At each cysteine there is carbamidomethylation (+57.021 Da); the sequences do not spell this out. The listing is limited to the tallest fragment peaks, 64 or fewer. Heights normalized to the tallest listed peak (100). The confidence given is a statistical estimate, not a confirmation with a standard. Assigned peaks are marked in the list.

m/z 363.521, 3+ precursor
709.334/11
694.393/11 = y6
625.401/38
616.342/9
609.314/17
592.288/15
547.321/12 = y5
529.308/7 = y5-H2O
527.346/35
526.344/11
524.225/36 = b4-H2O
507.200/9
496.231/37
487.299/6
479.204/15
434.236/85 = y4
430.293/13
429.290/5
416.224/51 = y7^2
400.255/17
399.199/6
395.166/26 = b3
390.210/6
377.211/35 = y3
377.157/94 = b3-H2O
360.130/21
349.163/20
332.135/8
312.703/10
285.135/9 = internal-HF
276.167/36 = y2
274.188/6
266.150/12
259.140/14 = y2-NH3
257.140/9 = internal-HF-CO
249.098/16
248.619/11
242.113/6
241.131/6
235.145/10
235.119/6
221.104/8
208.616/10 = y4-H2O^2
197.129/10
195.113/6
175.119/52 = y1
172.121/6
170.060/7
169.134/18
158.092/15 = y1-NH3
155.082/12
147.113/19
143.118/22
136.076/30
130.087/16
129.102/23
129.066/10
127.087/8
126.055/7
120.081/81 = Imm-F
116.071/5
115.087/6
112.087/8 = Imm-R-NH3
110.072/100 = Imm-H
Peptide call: EQHFLGTTR (confidence 0.99)
Modifications: none | Chemical formula: C47H73N15O15 | Backbone bonds with an ion: 7 of 8 | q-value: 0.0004 | From protein: Uncharacterized protein LOC118273163 isoform X1 (LOC118273163, A0A9R0EMX9) | Position in protein: 1038-1046

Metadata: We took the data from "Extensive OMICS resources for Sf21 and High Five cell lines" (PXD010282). Species listed for the study: Spodoptera frugiperda and Trichoplusia ni. Sample details: strain: Sf21; material: cells; extract: tryptic peptides, high pH reversed-phase prefractionated; method: MaxQuant Andromeda peak list, HCD FTMS. The proteins had been digested by trypsin. Fragment m/z values are singly charged equivalents where a charge could be assigned, and as recorded otherwise.